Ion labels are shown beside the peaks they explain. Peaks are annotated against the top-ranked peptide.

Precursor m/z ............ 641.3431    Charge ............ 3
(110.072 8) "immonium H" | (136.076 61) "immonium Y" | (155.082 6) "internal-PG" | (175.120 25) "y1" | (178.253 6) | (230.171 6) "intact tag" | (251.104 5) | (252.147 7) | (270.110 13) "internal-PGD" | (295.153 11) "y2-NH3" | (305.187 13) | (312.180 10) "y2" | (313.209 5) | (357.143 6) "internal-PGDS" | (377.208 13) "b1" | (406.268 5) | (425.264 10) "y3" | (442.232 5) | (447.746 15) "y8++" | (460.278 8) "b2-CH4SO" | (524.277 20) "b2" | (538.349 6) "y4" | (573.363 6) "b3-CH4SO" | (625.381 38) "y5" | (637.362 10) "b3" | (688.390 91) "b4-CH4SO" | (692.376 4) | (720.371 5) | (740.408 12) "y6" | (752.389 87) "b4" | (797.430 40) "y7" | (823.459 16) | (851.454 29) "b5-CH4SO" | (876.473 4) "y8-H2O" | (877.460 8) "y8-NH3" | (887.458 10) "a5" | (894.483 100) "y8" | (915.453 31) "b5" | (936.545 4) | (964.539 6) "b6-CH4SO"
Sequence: [TMT6plex]-M[Oxidation]FIDYLPGDSLLHR (very high)
Mods: a TMT 6/10/11-plex tag on the N-terminus and oxidation on M1; Chemical formula: C85[13C]4H137N20[15N]O24S; Precursor mass error: +5.4 ppm; Backbone bonds with an ion: 13 of 13; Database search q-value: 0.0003; Protein: Cobalt transport protein (Dhaf_3887, B8FSB5); Residues: 1-14; Protein's organism: Desulfitobacterium hafniense; Order taken from the database: none

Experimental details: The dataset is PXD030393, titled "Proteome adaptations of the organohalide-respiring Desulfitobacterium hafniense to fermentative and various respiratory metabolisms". The sample was sourced from Desulfitobacterium hafniense DCB-2. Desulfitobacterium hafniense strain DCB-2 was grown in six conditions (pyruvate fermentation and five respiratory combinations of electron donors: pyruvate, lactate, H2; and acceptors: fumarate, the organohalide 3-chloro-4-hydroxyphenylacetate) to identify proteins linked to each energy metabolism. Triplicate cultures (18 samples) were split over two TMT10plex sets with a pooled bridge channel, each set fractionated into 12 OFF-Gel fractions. Sample details: strain: DCB-2; material: cells; extract: OFF-Gel peptide fraction; fraction: 05. The proteins had been digested by trypsin. Acquisition: HCD on Orbitrap Fusion Lumos.